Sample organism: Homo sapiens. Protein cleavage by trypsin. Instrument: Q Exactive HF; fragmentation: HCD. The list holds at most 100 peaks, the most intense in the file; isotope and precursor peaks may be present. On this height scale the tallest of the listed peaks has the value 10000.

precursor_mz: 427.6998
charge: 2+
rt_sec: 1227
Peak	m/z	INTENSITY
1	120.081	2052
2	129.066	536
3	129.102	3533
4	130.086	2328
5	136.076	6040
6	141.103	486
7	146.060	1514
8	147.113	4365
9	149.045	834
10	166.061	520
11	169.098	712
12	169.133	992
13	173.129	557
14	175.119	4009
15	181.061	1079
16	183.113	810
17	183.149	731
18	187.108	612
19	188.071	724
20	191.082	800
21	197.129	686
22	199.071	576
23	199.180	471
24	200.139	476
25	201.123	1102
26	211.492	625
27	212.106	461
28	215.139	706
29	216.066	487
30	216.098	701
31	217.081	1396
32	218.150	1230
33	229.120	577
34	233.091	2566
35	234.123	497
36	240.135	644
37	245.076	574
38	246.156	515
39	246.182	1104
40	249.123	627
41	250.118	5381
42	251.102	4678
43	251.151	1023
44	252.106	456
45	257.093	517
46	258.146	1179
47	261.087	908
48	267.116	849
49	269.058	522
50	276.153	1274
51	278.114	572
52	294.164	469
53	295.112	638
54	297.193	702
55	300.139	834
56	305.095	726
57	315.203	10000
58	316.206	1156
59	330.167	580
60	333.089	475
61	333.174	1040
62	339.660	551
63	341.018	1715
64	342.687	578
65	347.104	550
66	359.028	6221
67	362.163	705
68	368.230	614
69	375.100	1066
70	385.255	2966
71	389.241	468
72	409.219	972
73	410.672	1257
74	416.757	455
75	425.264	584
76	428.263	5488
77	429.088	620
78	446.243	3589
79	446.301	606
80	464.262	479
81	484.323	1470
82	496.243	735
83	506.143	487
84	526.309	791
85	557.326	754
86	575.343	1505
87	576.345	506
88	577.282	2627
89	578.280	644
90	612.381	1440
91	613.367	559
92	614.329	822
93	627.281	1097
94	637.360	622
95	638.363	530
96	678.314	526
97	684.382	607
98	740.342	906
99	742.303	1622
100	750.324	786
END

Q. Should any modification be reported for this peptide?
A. No, none.

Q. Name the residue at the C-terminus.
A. Lysine, i.e. K.

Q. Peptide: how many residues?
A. Peptide length = 7 residues.

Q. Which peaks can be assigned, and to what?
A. y3 315.203; immonium Y 136.076; a2 250.118; y1 147.113; y4 446.243; y1-H2O 129.102; y5 577.282; y1-NH3 130.086; y2 218.150; y3 iso1 316.206; y2-NH3 201.123; b2-NH3 261.087; y6 740.342; MPA internal 300.139; y6-NH3^2+ 362.163; y3-H2O 297.193; y5 iso1 578.280; b2 278.114; y2-H2O 200.139

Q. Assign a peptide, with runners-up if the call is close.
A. NYMMPAK
P(correct): 99%
Further peaks fit a co-eluting peptide: LHVNMGTTLHR (3+), giving y1 175.119; b2 251.151; y3 425.264; b4 464.262; y4 526.309; y6 684.382